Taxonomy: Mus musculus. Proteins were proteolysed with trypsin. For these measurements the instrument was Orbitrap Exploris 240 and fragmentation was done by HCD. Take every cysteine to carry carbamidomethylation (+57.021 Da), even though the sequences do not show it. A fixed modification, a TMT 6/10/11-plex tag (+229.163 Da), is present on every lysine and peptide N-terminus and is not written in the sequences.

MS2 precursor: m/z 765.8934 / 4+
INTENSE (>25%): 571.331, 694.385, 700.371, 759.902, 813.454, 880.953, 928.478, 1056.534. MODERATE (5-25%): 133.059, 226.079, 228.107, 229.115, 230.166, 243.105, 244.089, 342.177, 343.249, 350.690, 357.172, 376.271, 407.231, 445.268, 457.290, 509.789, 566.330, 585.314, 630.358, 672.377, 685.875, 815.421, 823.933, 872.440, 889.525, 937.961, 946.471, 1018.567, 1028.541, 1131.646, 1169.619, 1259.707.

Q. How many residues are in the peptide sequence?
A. The peptide has 21 residues.

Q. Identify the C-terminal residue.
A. Lysine, symbol K.

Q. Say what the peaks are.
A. {"internal NE-H2O": 226.079, "internal ID": 229.115, "whole tag": 230.166, "internal NQ": 243.105, "internal NE": 244.089, "b_1+": 343.249, "internal NEI": 357.172, "y_1+": 376.271, "y_5++": 445.268, "b_2+": 457.290, "y_6++": 509.789, "y_7++": 566.330, "b_3+": 571.331, "y_8++": 630.358, "a_4+": 672.377, "y_9-NH3++": 685.875, "y_9++": 694.385, "b_4+": 700.371, "y_10++": 759.902, "b_5+": 813.454, "y_11-NH3++": 815.421, "y_11++": 823.933, "y_12-NH3++": 872.440, "y_12++": 880.953, "y_5+": 889.525, "b_6+": 928.478, "y_13-NH3++": 937.961, "y_13++": 946.471, "y_6+": 1018.567, "a_7+": 1028.541, "b_7+": 1056.534, "y_7+": 1131.646, "b_8+": 1169.619, "y_8+": 1259.707}

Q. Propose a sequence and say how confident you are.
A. INNEIDQLMNQMQQIETQQRK
Confidence in the match: confident

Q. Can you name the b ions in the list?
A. b1, b2, b3, b4, b5, b6, b7 and b8.

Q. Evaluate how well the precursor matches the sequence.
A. Expected m/z 765.9047; deviation -14.8 ppm.